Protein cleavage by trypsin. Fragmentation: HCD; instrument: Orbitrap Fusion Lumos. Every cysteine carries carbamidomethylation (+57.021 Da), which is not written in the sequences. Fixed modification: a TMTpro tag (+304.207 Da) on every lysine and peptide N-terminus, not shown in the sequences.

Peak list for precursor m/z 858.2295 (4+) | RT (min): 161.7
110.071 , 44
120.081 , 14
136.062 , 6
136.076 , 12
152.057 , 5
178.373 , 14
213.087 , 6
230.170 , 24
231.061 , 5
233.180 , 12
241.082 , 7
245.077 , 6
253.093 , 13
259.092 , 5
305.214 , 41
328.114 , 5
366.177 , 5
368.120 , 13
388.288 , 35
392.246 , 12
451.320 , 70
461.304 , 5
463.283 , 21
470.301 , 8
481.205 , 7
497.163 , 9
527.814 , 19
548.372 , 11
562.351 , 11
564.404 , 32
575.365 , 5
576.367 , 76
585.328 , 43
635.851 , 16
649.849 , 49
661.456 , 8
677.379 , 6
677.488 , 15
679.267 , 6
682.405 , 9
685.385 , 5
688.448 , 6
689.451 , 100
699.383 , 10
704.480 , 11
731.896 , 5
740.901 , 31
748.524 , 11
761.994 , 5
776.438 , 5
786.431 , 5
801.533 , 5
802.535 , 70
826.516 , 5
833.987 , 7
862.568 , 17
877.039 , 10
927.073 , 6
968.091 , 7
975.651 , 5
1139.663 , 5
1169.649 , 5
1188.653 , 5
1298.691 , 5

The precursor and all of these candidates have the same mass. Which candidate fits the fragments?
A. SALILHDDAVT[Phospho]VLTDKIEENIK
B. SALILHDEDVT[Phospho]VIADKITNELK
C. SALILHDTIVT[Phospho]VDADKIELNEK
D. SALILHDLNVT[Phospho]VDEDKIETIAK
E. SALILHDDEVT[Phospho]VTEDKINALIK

SALILHDDEVT[Phospho]VTEDKINALIK, option E. Looking at matched b and y ions, we get 12 for A, 14 for B, 9 for C, 9 for D and 23 for E.

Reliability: confident
Explained peaks:
ion	m/z
Imm-H	110.071
DD internal	231.061
DE internal	245.077
HD internal	253.093
cleaved tag	305.214
LHD internal	366.177
HDD internal	368.120
b1	392.246
y1	451.320
b2	463.283
b6^2+	470.301
LHDD internal	481.205
HDDE internal	497.163
b7^2+	527.814
a3	548.372
y2	564.404
b3	576.367
b8^2+	585.328
b9^2+	649.849
a4	661.456
EDK internal	677.379
y3	677.488
b4	689.451
b10^2+	699.383
y7^2+	704.480
b11-98^2+	740.901
y4	748.524
y8^2+	761.994
b5	802.535
y9^2+	826.516
y5	862.568
y10^2+	877.039
y12-98^2+	968.091
y6	975.651
y15-98^2+	1139.663
b8	1169.649
y15^2+	1188.653
b9	1298.691